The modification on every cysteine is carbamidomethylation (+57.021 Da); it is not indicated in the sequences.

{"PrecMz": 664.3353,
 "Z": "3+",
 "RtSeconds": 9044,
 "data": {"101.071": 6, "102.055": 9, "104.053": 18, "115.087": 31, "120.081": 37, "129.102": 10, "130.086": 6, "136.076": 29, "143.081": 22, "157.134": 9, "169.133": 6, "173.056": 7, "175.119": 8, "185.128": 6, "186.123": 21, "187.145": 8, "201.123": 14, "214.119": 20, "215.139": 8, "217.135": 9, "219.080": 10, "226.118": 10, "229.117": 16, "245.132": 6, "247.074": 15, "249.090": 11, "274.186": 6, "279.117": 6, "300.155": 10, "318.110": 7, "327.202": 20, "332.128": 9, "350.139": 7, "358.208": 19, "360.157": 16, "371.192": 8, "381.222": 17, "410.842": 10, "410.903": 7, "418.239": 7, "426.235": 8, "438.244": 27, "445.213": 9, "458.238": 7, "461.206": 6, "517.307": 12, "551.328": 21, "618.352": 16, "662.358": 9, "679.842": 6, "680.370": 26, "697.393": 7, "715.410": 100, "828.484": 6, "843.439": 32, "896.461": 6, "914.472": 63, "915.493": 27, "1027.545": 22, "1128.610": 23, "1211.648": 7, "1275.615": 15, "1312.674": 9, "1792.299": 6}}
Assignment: AALDMLTM(+15.99)TLAYELGPHK [likely] or AALDM(+15.99)LTMTLAYELGPHK [long shot]
Precursor neutral mass: 1989.984 Da
Fragment matches (first sequence):
* 381.222 = y3
* 438.244 = y4
* 551.328 = y5
* 680.370 = y6
* 843.439 = y7
* 914.472 = y8
* 1027.545 = y9
* 1128.610 = y10
* 1275.615 = y11
* 143.081 = b2
* 371.192 = b4
* 129.102 = y1-H2O
* 130.086 = y1-NH3
* 662.358 = y6-H2O
* 896.461 = y8-H2O
* 679.842 = y12-H2O(2+)
* 115.087 = a2
* 300.155 = int ALD
* 332.128 = int TM(+15.99)T-H2O
* 350.139 = int TM(+15.99)T
* 360.157 = int LDM
* 461.206 = int DMLT
* 102.055 = E immonium
* 104.053 = M immonium
* 136.076 = Y immonium

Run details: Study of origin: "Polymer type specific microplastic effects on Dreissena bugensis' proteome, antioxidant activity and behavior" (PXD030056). Source organism: Dreissena rostriformis bugensis. Recorded for this sample: material: digestive gland. Protein cleavage by trypsin. Instrument | Q Exactive HF-X.